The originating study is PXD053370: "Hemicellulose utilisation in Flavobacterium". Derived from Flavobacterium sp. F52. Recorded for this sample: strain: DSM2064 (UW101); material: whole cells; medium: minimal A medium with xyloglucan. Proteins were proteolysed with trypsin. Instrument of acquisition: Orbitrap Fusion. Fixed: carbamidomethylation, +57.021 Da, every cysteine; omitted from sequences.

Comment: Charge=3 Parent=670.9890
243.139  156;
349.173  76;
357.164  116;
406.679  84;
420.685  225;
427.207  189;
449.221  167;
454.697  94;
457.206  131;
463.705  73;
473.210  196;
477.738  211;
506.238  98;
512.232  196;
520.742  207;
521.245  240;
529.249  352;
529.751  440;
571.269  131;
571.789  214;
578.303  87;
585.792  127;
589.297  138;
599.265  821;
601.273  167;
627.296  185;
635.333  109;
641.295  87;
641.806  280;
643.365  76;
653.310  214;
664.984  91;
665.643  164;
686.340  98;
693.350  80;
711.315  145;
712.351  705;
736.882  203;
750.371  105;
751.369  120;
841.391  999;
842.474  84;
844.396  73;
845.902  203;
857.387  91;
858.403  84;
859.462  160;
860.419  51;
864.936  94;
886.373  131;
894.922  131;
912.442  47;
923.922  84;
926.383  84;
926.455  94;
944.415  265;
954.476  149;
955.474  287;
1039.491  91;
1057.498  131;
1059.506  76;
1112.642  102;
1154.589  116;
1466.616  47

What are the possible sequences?
LHEFNSESILEISYSDK (99%)

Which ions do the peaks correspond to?
841.391 → y7+
599.265 → y5+
712.351 → y6+
529.751 → b9++ iso1
529.249 → b9++
641.806 → b11-NH3++
944.415 → b8+
521.245 → b9-NH3++ iso1
477.738 → y8++
520.742 → b9-NH3++
512.232 → y4+
954.476 → y8+
711.315 → b6-NH3+
1057.498 → b9+
585.792 → b10++
1154.589 → y10+
750.371 → b13++
664.984 → parent-H2O+++
857.387 → b7+
1039.491 → b9-H2O+
641.295 → b5+
923.922 → b16-H2O++
349.173 → y3+
463.705 → b8-H2O++

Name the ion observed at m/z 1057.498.
m/z 1057.498 is identified as b9+, representing the first 9 residues (LHEFNSESI), charge 1+.

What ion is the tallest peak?
mz=841.391; ion=y7+; description=the last 7 residues (EISYSDK), charge 1+

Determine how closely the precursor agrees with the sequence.
A theoretical m/z of 670.9933 puts the error at -6.5 ppm.